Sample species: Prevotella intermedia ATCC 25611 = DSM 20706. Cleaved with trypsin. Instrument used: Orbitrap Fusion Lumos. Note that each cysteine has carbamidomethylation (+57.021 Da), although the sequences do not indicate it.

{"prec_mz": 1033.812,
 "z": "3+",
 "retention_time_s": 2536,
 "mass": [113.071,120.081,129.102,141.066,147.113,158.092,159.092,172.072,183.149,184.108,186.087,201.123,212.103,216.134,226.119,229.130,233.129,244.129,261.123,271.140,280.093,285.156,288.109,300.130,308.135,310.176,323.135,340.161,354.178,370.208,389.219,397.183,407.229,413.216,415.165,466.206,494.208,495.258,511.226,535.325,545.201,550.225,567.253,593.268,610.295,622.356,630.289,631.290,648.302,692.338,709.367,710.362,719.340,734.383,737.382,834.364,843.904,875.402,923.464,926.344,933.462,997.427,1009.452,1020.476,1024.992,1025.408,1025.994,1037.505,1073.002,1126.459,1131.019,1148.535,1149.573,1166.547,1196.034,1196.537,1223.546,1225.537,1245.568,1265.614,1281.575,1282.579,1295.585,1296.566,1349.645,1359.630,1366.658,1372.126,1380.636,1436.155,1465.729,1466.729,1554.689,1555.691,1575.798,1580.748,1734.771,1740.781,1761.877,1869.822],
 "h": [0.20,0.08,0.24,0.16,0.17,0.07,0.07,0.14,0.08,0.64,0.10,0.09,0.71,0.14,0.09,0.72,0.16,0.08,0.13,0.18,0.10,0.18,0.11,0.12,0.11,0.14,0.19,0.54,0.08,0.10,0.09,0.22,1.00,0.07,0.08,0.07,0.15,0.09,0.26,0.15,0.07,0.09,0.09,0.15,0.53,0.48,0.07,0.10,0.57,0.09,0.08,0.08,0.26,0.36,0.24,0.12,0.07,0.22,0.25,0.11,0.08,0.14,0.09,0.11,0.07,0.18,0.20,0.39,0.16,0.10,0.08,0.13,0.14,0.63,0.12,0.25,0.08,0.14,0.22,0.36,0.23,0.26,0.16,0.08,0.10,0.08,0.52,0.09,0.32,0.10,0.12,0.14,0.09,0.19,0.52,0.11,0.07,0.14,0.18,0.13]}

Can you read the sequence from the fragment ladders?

The 3+ precursor ion, m/z 1033.812, has neutral mass 3098.414 Da.

In the y series, reading runs from the C-terminus and begins at water plus a proton (19.018):
y1 147.113: +128.095 = K
y2 310.176: +163.063 = Y
y3 407.229: +97.053 = P
y4 535.325: +128.096 = K
y5 622.356: +87.031 = S
y6 737.382: +115.026 = D
y7 923.464: +186.082 = W
y8 1037.505: +114.041 = N
y9 1166.547: +129.042 = E
y10 1265.614: +99.067 = V
y11 1366.658: +101.044 = T
y12 1465.729: +99.071 = V
y13 1580.748: +115.019 = D
y14 1740.781: +160.033 = C(+57.02)
y15 1869.822: +129.041 = E
The whole peptide (MH+) lies 1229.60 above the last y ion, matching a gap, left open

For the b series, read from the N-terminus and start from a proton (1.007):
b1 141.066: +140.059 = N with the terminal +26.02
b2 212.103: +71.037 = A
b3 340.161: +128.058 = Q
b4 397.183: +57.022 = G
b5 511.226: +114.043 = N
b6 610.295: +99.069 = V
b7 709.367: +99.072 = V
b? 1359.630: +650.263 = a gap, left open

From b 709.367, y 1869.822 and the neutral mass: 521.24 = a gap, left open

From these steps alone: [Delta:H(2)C(2)]-NAQGNVV[521.24]ECDVTVENWDSKPYK.

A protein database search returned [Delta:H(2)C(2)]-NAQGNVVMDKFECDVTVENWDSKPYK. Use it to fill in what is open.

MDKF weighs 521.231, for the gap of 521.24.
Total: 3098.411 Da calculated, 3098.414 Da from the precursor.

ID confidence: probable, 90%
Assigned peaks:
y3 407.23
b2 212.10
a2 184.11
y9 1166.55
b3 340.16
b6 610.30
y11 1366.66
y5 622.36
y8 1037.51
y10 1265.61
y23²⁺ 1380.64
b5 511.23
y7 923.46
y19²⁺+i 1196.54
y6 737.38
y1-H2O 129.10
y20²⁺ 1245.57
b4 397.18
a1 113.07
b3-NH3 323.14
int GNV 271.14
y1 147.11
b1 141.07
y17²⁺ 1073.00
int PY-CO 233.13
b6-NH3 593.27
y4 535.33
int GN 172.07
y2 310.18
int SK 216.13
y14 1740.78
y12+i 1466.73
y9-H2O 1148.54
y15 1869.82
int PY 261.12
y12 1465.73
y19²⁺ 1196.03
int QGN 300.13
y8-NH3 1020.48
y13 1580.75
y24-NH3²⁺ 1436.16
int GNVV 370.21
int QG 186.09
y11-NH3 1349.65
int VT 201.12
y23-NH3²⁺ 1372.13
y3-H2O 389.22
b7-NH3 692.34
int DK 244.13
b12 1359.63
b7 709.37
imm. F 120.08
int QG-CO 158.09
int ENWD 545.20
imm. W 159.09